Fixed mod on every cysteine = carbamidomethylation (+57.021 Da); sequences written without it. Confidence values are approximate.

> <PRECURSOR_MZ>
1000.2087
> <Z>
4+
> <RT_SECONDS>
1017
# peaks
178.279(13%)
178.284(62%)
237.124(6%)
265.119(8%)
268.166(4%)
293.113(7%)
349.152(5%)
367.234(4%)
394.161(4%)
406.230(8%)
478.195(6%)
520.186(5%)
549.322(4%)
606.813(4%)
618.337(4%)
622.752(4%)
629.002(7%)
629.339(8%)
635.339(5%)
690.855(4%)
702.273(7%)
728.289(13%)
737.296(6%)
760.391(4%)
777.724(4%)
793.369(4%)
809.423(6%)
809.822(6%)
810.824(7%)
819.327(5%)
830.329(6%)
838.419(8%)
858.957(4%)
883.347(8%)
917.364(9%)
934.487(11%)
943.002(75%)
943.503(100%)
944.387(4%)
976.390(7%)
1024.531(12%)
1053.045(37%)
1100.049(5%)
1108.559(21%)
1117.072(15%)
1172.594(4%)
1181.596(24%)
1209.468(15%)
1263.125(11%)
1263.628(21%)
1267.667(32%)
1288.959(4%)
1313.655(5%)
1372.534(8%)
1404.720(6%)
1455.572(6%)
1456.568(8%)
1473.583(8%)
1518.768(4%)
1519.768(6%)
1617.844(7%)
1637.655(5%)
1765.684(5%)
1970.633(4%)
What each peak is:
- y4, 406.23
- y12, 1267.67
- y13, 1404.72
- y14, 1518.77
- y15, 1617.84
- y15²⁺, 809.42
- y16²⁺, 858.96
- y18²⁺, 943.00
- y18³⁺, 629.00
- y19²⁺, 1024.53
- y20²⁺, 1053.05
- y21²⁺, 1117.07
- y22²⁺, 1181.60
- y23²⁺, 1263.13
- y24²⁺, 1313.66
- b6, 702.27
- b8, 830.33
- b9, 917.36
- b11, 1209.47
- b12, 1372.53
- b13, 1473.58
- b13²⁺, 737.30
- b15, 1765.68
- b15²⁺, 883.35
- y18-NH3²⁺, 934.49
- y21-NH3²⁺, 1108.56
- y22-H2O²⁺, 1172.59
- b13-H2O, 1455.57
- b13-H2O²⁺, 728.29
- b14-H2O²⁺, 809.82
- internal YT-CO, 237.12
- internal YT, 265.12
- internal PAV, 268.17
- internal YE, 293.11
- internal QGY, 349.15
- internal PAVV, 367.23
- internal EYT, 394.16
- internal YEQG, 478.20
- internal PAVVNH, 618.34
- y18³⁺ iso1, 629.34
- y18²⁺ iso1, 943.50
- y23²⁺ iso1, 1263.63
- b13-H2O iso1, 1456.57
- y14 iso1, 1519.77
Putative peptide: GICSM(ox)HGASYEYTYEQGYPAVVNHPAETNHLVSTAK
Reliability: 0.90
Mods: oxidation on M5 | Elemental formula: C174H257N47O58S2 | Intensity explained: 78% | Bond coverage: 17 of 35 | Observed mass: 3996.806 Da

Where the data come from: Recorded for this sample: organism: Bacillus subtilis; material: purified RNA polymerase complex; genotype: RNAP from helD and rpoE (delta) deletion strain; treatment: delta added; extract: SEC-enriched crosslinked peptides; fraction: SEC fraction 5. Enzyme: trypsin. Mass spectrometer: Orbitrap Fusion Lumos.